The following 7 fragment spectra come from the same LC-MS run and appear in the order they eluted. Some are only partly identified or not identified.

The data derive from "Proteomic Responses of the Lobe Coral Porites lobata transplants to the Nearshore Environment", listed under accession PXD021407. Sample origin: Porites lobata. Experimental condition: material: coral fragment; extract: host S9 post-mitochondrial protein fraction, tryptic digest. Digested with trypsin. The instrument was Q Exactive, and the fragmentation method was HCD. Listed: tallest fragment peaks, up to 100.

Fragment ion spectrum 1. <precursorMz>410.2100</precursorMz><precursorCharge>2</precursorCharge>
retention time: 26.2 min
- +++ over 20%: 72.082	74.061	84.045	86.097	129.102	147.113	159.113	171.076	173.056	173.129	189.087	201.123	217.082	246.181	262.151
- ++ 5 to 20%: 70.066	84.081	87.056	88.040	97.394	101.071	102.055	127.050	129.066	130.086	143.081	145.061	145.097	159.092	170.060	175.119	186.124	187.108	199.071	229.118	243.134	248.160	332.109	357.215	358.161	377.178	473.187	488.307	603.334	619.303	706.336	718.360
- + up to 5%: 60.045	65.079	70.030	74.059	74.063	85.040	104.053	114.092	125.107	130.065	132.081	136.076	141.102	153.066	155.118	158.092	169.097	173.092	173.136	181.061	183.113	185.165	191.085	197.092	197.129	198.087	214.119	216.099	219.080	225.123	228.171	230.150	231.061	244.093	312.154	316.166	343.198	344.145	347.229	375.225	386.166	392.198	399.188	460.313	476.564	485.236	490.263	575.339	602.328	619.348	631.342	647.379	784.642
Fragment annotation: immonium V 72.082, a1 74.061, immonium E-H2O 84.045, immonium K-NH3 84.081, immonium L/I 86.097, immonium D 88.040, immonium E 102.055, y1-H2O 129.102, y1-NH3 130.086, y1 147.113, a2 189.087, b2-H2O 199.071, int(DL-CO) 201.123, b2 217.082, int(LE-H2O) 225.123, y2-H2O 228.171, int(DL) 229.118, int(DD) 231.061, int(LE) 243.134, y2 246.181, b3 332.109, int(DDL) 344.145, y3-H2O 357.215, int(DLE) 358.161, y3 375.225, int(DDLE) 473.187, y4 488.307, y5 603.334, y6 718.360
Candidate: TDDLEVK
Probability correct: 95%
Runners-up: n/a
Elemental formula: C34H58N8O15
Theoretical neutral mass: 818.4022 Da
Bond coverage: 6 of 6
Protein's organism: Porites lobata

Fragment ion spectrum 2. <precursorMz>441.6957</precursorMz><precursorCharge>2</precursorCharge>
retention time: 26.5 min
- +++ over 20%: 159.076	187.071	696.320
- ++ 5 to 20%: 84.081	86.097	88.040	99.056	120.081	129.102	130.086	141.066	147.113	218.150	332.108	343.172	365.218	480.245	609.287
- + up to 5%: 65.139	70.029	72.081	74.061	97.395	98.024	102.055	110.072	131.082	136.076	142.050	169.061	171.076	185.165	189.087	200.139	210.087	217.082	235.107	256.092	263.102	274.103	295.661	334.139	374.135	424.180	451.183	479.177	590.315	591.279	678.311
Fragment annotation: immonium K-NH3 84.081, a1 88.040, immonium E 102.055, immonium F 120.081, y1-H2O 129.102, y1-NH3 130.086, y1 147.113, a2 159.076, b2-H2O 169.061, b2 187.071, int(SE-CO) 189.087, y2-H2O 200.139, int(SE) 217.082, y2 218.150, int(DF-CO) 235.107, b3-H2O 256.092, int(DF) 263.102, b3 274.103, int(SED) 332.108, int(DFA) 334.139, y3 365.218, int(SEDF) 479.177, y4 480.245, y5-H2O 591.279, y5 609.287, y6-H2O 678.311, y6 696.320
Candidate: DASEDFAK
Probability correct: 98%
Runners-up: n/a
Elemental formula: C37H55N9O16
Theoretical neutral mass: 881.3767 Da
Bond coverage: 6 of 7
Protein's organism: Porites lobata

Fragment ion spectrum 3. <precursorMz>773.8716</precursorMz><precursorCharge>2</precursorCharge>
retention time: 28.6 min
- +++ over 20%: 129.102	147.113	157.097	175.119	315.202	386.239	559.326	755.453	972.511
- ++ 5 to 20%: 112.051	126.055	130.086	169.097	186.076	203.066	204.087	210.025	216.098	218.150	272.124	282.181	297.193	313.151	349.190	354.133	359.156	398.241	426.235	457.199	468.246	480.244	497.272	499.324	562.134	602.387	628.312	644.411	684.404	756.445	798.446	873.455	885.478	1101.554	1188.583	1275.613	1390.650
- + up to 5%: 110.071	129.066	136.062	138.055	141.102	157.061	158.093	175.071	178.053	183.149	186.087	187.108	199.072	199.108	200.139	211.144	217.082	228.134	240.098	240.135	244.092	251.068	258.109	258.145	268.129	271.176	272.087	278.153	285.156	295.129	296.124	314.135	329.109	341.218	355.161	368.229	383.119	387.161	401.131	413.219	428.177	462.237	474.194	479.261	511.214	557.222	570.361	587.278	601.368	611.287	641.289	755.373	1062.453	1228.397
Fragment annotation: none
Candidate: no reliable match

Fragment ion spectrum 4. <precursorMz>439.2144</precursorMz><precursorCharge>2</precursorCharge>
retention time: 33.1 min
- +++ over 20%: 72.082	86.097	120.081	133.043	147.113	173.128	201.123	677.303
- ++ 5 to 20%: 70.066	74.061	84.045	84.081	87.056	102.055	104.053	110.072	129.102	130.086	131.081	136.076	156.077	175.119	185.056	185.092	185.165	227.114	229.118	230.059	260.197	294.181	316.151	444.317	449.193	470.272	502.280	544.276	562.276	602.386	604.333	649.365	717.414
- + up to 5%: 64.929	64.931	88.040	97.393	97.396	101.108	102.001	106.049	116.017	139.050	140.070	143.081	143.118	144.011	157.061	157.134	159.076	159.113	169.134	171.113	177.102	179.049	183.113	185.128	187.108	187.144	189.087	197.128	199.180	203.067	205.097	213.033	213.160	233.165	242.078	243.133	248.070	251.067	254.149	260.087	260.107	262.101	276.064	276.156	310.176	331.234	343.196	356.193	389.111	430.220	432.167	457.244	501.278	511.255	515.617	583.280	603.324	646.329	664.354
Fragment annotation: immonium L/I 86.097, immonium N 87.056, immonium D 88.040, immonium C(cam) 133.043, a2 173.128, y1 175.119, b2-H2O 183.113, b2 201.123, b3 316.151, y3-NH3 432.167, y3 449.193, y4 562.276, y5 677.303
Candidate: SLDLC[Carbamidomethyl]NR
Probability correct: 30%
Runners-up: something unlisted (70%)
Apparently also in the isolation window: C[Carbamidomethyl]DGTLALK (2+), giving y1 147.113, y2 260.197, b2 276.064, y3 331.234, y4 444.317, y6 602.386, y7 717.414

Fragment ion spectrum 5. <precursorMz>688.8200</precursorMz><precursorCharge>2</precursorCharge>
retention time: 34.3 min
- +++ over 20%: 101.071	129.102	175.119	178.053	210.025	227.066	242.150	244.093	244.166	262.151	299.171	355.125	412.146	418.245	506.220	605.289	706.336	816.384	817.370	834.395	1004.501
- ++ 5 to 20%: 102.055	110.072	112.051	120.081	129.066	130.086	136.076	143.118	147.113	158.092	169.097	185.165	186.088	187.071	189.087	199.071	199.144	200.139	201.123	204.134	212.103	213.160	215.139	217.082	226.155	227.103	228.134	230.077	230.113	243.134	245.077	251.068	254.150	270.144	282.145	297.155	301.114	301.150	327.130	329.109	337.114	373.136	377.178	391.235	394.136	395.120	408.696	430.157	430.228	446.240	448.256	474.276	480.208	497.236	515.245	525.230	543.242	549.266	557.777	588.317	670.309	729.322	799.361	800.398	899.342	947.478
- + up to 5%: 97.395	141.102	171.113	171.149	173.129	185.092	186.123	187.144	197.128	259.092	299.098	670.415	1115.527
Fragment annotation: none
Candidate: not identified

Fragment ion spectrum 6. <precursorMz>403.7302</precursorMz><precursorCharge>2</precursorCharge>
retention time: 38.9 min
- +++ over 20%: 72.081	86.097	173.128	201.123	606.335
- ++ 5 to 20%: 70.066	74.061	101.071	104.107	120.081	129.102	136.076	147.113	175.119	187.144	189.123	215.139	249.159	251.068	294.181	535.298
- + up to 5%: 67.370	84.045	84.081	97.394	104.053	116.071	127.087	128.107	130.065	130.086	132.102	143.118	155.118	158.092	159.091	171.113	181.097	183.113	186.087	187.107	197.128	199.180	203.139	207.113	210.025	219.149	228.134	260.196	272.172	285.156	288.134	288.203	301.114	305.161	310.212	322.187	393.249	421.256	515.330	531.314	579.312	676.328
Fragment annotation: immonium V 72.081, a1 74.061, immonium F 120.081, int(VA-CO) 143.118, y1-NH3 158.092, int(VA) 171.113, a2 173.128, y1 175.119, b2-H2O 183.113, int(AN) 186.087, b2 201.123, int(VAN) 285.156, y2-NH3 305.161, y2 322.187, y3 421.256, y4 535.298, y5 606.335
Candidate: TVANVFR
Probability correct: 80%
Runners-up: something unlisted (20%)

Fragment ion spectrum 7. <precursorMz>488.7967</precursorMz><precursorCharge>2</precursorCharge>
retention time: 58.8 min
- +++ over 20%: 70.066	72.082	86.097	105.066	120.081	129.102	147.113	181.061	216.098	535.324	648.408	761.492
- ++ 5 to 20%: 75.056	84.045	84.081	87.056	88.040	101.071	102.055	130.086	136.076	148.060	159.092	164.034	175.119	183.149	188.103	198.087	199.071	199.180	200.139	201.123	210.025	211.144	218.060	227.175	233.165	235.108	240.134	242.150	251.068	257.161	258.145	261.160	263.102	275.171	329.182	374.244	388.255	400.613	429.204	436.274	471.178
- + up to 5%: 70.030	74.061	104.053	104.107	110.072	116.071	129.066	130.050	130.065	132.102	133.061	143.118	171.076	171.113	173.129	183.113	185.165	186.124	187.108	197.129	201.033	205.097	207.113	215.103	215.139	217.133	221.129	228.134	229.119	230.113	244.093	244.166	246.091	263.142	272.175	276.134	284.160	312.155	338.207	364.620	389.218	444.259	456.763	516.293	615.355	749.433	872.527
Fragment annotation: immonium Q-NH3 84.045, immonium K-NH3 84.081, immonium L/I 86.097, immonium Q 101.071, immonium F 120.081, y1-H2O 129.102, y1-NH3 130.086, y1 147.113, a2 188.103, b2-H2O 198.087, b2-NH3 199.071, int(LL-CO) 199.180, b2 216.098, int(LL) 227.175, int(LF-CO) 233.165, int(QL) 242.150, y2-H2O 257.161, y2-NH3 258.145, int(LF) 261.160, y2 275.171, b3-NH3 312.155, b3 329.182, int(LLF) 374.244, y3 388.255, int(FLQ) 389.218, y4 535.324, y5 648.408, y6 761.492, y7-NH3 872.527
Candidate: SQLLFLQK
Probability correct: 95%
Runners-up: n/a
Elemental formula: C46H77N11O12
Theoretical neutral mass: 975.5753 Da
Bond coverage: 6 of 7
Protein's organism: Porites lobata